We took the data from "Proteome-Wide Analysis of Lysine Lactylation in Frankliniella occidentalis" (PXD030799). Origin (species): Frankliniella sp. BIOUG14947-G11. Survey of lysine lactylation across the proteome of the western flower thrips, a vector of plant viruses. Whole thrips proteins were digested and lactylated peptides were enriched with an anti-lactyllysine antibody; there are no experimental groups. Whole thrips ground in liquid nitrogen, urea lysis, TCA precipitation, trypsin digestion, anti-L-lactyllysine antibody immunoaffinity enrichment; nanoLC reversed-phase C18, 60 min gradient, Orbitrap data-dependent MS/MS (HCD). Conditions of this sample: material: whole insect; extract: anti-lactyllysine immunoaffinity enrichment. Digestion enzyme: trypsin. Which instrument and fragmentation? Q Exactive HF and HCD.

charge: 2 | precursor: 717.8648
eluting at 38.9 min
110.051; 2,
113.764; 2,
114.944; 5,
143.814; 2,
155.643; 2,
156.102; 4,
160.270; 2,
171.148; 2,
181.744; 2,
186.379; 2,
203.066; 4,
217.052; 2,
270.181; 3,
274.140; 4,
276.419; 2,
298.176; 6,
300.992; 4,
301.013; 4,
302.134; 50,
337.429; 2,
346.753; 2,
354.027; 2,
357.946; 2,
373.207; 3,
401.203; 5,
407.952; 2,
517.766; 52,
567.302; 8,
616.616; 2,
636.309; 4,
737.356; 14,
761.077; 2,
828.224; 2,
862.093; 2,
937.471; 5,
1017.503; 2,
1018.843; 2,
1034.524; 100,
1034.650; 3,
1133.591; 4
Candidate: SDVVPK[Lactyl]TAENFR (90%)
Elemental formula: C62H99N17O22
Calculated mass: 1433.7151 Da
Explained intensity: 83%
Cleavages seen: 6 of 11
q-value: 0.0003
Source protein: Peptidyl-prolyl cis-trans isomerase (LOC113205128, A0A482JL23)
Observed mass: 1433.715 Da
Order not shown by the fragments: S1-D2, A8-R12
Peak assignments: y8 at 1034.524; y8^2+ at 517.766; b3 at 302.134; y6 at 737.356; y9^2+ at 567.302; int PK[Lactyl] at 298.176; b4 at 401.203; y7 at 937.471; y5 at 636.309; y9 at 1133.591; b2 at 203.066; a3 at 274.140; a4 at 373.207; int PK[Lactyl]-CO at 270.181; y8-NH3 at 1017.503